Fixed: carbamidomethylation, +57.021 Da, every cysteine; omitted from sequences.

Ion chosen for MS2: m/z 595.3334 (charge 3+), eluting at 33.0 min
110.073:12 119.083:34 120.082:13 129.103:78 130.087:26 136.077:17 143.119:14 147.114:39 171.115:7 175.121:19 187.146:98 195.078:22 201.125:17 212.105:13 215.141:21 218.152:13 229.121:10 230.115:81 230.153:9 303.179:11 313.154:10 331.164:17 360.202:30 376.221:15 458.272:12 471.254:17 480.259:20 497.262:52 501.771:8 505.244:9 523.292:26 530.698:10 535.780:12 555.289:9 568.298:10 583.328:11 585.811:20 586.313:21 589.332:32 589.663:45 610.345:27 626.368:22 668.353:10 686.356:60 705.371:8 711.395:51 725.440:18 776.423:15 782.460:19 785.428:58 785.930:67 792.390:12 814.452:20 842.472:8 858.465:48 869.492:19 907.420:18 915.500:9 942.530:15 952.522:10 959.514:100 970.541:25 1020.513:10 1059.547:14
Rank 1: TISRPAVGSTKYFGTAK, probability 99%
Mods: none | Formula: C80H130N22O24 | Calculated mass: 1782.9628 Da | Mass error: +8.7 ppm | Backbone bonds with an ion: 12 of 16 | Observed mass: 1782.978 Da | Stretches of unproven order: T1-I2, S3-R4, P5-A6, G14-T15
Assignments: y1+ = 147.114; y2+ = 218.152; y4+ = 376.221; y5+ = 523.292; y6+ = 686.356; y7+ = 814.452; y8+ = 915.500; y9++ = 501.771; y10+ = 1059.547; y15++ = 785.428; b2+ = 215.141; b4+ = 458.272; b6+ = 626.368; b7+ = 725.440; b8+ = 782.460; b9+ = 869.492; b10+ = 970.541; y1-H2O+ = 129.103; y1-NH3+ = 130.087; y2-NH3+ = 201.125; y6-H2O+ = 668.353; y15-H2O++ = 776.423; b10-H2O+ = 952.522; a2+ = 187.146; p-H2O+++ = 589.332; p-NH3+++ = 589.663; int(AV-CO) = 143.119; int(AV) = 171.115; int(GTA-H2O) = 212.105; int(GTA) = 230.115; int(TK) = 230.153; Imm-F = 120.082; Imm-Y = 136.077; y15++ isotope = 785.930

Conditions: Taxonomy: Homo sapiens. Enzymatic digestion was performed using trypsin. Peptide fragmentation: HCD.